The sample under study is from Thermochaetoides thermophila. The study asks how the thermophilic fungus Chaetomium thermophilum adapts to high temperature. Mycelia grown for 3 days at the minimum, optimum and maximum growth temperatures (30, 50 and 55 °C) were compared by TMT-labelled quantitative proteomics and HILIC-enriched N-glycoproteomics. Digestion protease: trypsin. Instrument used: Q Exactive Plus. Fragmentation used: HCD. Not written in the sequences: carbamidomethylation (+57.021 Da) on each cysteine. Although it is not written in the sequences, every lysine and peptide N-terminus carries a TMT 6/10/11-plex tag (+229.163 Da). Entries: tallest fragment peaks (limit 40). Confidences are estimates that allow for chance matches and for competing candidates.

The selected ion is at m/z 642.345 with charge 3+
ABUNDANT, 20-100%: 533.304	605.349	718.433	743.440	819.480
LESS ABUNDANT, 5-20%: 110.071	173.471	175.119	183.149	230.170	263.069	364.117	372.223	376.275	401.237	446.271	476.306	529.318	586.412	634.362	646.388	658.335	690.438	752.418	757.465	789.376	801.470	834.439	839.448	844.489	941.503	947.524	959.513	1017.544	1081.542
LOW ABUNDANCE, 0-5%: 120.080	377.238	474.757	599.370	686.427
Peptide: FVEITM(+15.99)DTPLSALSR
Assignment confidence: almost certain
Mods: oxidation on M6; Calculated monoisotopic mass: 1924.0179 Da; Share of listed intensity explained: 73%; Bond coverage: 12 of 14; Protein match: Cystathionine beta-synthase (CTHT_0022050, G0S402); Residues: 477-491; Precursor neutral mass: 1924.013 Da; Order taken from the database: A12-S14
Interpreted peaks: y1 = 175.12 | y4 = 446.27 | y5 = 533.30 | y6 = 646.39 | y7 = 743.44 | y7(2+) = 372.22 | y8 = 844.49 | y9 = 959.51 | b1 = 377.24 | b2 = 476.31 | b3 = 605.35 | b4 = 718.43 | b5 = 819.48 | b7 = 1081.54 | y9-H2O = 941.50 | b5-H2O = 801.47 | b7-CH4SO = 1017.54 | a4 = 690.44 | int. M(+15.99)D = 263.07 | int. TM(+15.99)D = 364.12 | F immonium = 120.08 | whole tag = 230.17